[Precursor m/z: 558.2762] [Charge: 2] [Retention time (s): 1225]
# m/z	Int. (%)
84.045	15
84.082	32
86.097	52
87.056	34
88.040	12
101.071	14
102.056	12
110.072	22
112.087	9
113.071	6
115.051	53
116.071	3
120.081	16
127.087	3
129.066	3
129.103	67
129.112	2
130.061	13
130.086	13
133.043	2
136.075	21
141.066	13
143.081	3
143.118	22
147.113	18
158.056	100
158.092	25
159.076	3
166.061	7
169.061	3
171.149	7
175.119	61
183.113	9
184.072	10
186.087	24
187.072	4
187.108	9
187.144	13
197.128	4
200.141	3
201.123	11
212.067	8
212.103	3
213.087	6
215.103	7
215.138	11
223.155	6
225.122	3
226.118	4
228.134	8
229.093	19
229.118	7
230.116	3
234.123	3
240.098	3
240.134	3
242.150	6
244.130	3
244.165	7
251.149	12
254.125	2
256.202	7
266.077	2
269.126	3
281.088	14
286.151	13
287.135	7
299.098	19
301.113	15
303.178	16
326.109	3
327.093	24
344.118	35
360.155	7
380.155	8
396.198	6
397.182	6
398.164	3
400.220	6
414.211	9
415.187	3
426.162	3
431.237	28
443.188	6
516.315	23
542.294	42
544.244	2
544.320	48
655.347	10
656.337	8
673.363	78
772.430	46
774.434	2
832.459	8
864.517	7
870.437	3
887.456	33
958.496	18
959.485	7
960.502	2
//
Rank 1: (carb)-NADVELQQR - high, 99%
Modifications: carbamylation on the N-terminus | Molecular formula: C44H74N16O18 | Calculated mass: 1114.5367 Da | Mass error: +1.0 ppm | Explained intensity: 55% | Measured neutral mass: 1114.538 Da | Residues the ladder does not order: none
Fragment assignments: 175.119 = y1 +R, 303.178 = y2 +Q, 431.237 = y3 +Q, 544.320 = y4 +L, 673.363 = y5 +E, 772.430 = y6 +V, 887.456 = y7 +D, 958.496 = y8 +A, 158.056 = b1 +(carb)-N, 229.093 = b2 +A, 344.118 = b3 +D, 443.188 = b4 +V, 158.092 = y1-NH3, 286.151 = y2-NH3, 414.211 = y3-NH3, 655.347 = y5-H2O, 656.337 = y5-NH3, 870.437 = y7-NH3, 212.067 = b2-NH3, 326.109 = b3-H2O, 327.093 = b3-NH3, 426.162 = b4-NH3, 130.061 = a1, 159.076 = int AD-CO, 187.072 = int AD, 187.108 = int DV-CO, 201.123 = int VE-CO, 215.103 = int DV, 229.118 = int VE, 242.150 = int LQ, 84.045 = immonium E-H2O, 86.097 = immonium L/I, 87.056 = immonium N, 88.040 = immonium D, 101.071 = immonium Q, 102.056 = immonium E, 112.087 = immonium R-NH3

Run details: The biological material was derived from Homo sapiens. Cleavage enzyme: trypsin. Fragmentation technique: HCD.